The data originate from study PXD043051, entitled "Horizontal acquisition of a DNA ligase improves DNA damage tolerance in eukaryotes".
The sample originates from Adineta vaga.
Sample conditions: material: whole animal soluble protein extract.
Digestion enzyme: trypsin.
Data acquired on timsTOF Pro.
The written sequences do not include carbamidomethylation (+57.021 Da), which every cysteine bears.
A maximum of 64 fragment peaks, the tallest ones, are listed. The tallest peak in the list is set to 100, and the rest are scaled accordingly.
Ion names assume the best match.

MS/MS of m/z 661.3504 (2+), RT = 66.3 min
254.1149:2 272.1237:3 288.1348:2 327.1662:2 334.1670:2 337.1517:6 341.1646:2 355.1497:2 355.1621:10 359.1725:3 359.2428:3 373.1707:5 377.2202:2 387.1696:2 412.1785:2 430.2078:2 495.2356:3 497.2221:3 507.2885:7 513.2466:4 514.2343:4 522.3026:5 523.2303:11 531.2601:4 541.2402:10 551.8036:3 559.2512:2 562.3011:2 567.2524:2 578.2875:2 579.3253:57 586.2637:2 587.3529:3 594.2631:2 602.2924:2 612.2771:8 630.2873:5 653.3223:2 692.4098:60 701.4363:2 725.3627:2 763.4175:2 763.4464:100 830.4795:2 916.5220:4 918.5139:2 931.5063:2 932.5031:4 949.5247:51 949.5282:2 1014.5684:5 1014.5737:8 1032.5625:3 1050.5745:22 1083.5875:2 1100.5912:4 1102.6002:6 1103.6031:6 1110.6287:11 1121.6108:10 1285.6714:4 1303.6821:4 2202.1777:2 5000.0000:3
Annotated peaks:
763.4464,y7
692.4098,y6
579.3253,y5
949.5247,y8
1050.5745,y9
355.1621,b4-H2O
1121.6108,y10
541.2402,b5-H2O
612.2771,b6-H2O
1103.6031,y10-H2O
522.3026,y4
630.2873,b6
373.1707,b4
932.5031,y8-NH3
531.2601,a5
359.2428,y3
272.1237,b3
1032.5625,y9-H2O
359.1725,int(ATW)
254.1149,b3-H2O
288.1348,int(TW)
725.3627,b7-H2O
602.2924,a6
430.2078,int(AATW)
559.2512,b5
562.3011,y5-NH3
Possible peptides:
* EAATWALGYIAR | 99%
Mods: none
Molecular formula: C61H92N16O17
Calculated mass: 1320.6826 Da
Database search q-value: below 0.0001
Measured neutral mass: 1320.686 Da
Residues whose order the peaks leave open: E1-A2, I10-R12